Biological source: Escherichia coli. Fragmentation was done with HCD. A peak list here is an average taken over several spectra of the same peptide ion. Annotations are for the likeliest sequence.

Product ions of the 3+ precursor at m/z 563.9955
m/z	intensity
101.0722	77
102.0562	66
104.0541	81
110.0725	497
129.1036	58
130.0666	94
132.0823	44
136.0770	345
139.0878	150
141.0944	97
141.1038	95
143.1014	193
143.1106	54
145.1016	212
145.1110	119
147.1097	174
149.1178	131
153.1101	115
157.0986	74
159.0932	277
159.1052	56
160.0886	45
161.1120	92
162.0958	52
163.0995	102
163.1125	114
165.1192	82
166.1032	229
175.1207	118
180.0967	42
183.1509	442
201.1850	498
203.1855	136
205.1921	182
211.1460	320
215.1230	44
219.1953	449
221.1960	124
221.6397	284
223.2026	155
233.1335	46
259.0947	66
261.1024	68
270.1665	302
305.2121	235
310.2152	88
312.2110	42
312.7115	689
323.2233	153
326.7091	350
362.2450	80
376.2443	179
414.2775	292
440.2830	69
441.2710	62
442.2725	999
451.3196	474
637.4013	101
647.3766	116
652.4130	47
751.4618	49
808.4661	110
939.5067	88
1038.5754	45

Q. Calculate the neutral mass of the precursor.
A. 1688.965 Da, where the mass equals 3 times (m/z − 1.00728).

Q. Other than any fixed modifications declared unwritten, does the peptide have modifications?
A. Yes, the peptide carries an iTRAQ 8-plex tag on the N-terminus and an iTRAQ 8-plex tag on K9.

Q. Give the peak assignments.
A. 104.0541 = Imm-M, 110.0725 = Imm-H, 159.0932 = Imm-W, 221.6397 = b1 2+, 270.1665 = b2 2+, 305.2121 = cleaved tag, 310.2152 = internal PLV, 326.7091 = b3 2+, 376.2443 = b4 2+, 414.2775 = a1, 442.2725 = b1, 451.3196 = y1, 637.4013 = y2, 652.4130 = b3, 808.4661 = y4, 1038.5754 = y6

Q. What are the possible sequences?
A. {"[+304.2054]-HPLVMGNWK[+304.2054]": "firm, 99%"}

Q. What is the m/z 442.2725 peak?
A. The signal at m/z 442.2725 is annotated b1: the first residue (H), charge 1+.

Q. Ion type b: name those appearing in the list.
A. b1, b2, b3 and b4.

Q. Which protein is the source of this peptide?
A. Triosephosphate isomerase (tpiA, P0A858), residues 3 to 11.